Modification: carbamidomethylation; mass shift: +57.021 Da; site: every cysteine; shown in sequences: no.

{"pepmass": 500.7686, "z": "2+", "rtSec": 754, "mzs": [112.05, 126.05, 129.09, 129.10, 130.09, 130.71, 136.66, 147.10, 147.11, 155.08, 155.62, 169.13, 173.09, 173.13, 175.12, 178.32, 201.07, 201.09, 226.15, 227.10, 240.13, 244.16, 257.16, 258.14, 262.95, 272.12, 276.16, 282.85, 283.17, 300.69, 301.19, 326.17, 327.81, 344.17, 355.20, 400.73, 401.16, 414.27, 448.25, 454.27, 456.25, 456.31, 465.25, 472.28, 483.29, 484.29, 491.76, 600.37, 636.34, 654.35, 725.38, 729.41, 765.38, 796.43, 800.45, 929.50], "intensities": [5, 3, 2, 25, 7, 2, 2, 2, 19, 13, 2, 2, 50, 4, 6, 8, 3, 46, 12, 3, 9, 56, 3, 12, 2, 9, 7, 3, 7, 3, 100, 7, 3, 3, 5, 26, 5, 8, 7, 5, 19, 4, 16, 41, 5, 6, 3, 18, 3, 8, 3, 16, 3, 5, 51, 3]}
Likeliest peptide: AEAEKPVEK
Confidence: very strong
Mods: none
Theoretical neutral mass: 999.5237 Da
Matched intensity: 59%
Measured neutral mass: 999.523 Da
Stretches of unproven order: P6-V7
Ion assignments: y1-18 129.10; y1-17 130.09; y1 147.11; a2 173.09; b2 201.09; internal KP 226.15; y2-18 258.14; b3 272.12; y2 276.16; y5^2+ 300.69; internal PVE 326.17; internal EKP 355.20; y7^2+ 400.73; b4 401.16; y4-18 454.27; y8-18^2+ 456.25; y8^2+ 465.25; y4 472.28; precursor-18^2+ 491.76; y5 600.37; b7 725.38; y6 729.41; y7 800.45; y8 929.50

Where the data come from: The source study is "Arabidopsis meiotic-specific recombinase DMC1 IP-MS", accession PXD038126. The sample is from Arabidopsis thaliana. Anti-FLAG immunoprecipitation; reduction with DTT, acrylamide alkylation, FASP trypsin digestion; nanoLC (EASY-nLC 1200, C18) coupled to Orbitrap Fusion Lumos, HCD data-dependent MS/MS; Proteome Discoverer/Mascot search with lysine ubiquitination. Experimental condition: treatment: anti-FLAG immunoprecipitation. Protease used: trypsin. Instrument: Orbitrap Fusion Lumos; fragmentation: HCD.